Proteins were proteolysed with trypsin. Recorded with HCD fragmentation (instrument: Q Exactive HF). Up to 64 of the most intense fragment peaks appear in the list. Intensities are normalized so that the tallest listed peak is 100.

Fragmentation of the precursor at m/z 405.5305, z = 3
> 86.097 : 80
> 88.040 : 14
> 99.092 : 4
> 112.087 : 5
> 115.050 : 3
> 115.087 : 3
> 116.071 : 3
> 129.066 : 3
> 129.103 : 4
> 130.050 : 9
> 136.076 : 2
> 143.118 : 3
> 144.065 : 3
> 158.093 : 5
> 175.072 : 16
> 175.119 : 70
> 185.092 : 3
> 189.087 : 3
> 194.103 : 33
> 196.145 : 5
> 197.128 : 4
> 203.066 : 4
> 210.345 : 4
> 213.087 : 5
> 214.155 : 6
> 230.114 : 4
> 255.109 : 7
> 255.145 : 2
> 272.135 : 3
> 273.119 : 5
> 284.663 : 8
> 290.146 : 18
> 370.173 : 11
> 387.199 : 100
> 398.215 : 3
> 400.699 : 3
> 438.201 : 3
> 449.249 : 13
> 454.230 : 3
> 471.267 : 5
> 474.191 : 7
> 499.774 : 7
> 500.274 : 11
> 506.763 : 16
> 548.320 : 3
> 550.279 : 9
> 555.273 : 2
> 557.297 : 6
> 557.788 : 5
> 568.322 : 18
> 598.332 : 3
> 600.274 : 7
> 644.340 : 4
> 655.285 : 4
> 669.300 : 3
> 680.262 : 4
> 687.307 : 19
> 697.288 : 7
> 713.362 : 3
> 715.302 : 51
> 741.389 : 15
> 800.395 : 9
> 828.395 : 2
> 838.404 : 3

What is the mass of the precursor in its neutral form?
A neutral mass of 1213.570 Da follows from (m/z − 1.00728) × 3.

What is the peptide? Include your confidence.
DSN[Deamidated]RPSGIPDR (secure)

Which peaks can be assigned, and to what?
y1+ +R (175.119); y2+ +D (290.146); y3+ +P (387.199); y3++ (194.103); y6+ +SGI (644.340); y7+ +P (741.389); y8++ +R (449.249); y9++ +N[Deamidated] (506.763); y10++ +S (550.279); b2+ +DS (203.066); b4+ +N[Deamidated]R (474.191); b7+ +PSG (715.302); y1-NH3+ (158.093); y2-H2O+ (272.135); y2-NH3+ (273.119); y3-NH3+ (370.173); b7-H2O+ (697.288); a1+ (88.040); a2+ (175.072); a7+ (687.307); int PS (185.092); int PD (213.087); int RPSG (398.215); immonium L/I (86.097); immonium R-NH3 (112.087)

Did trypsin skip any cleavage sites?
None.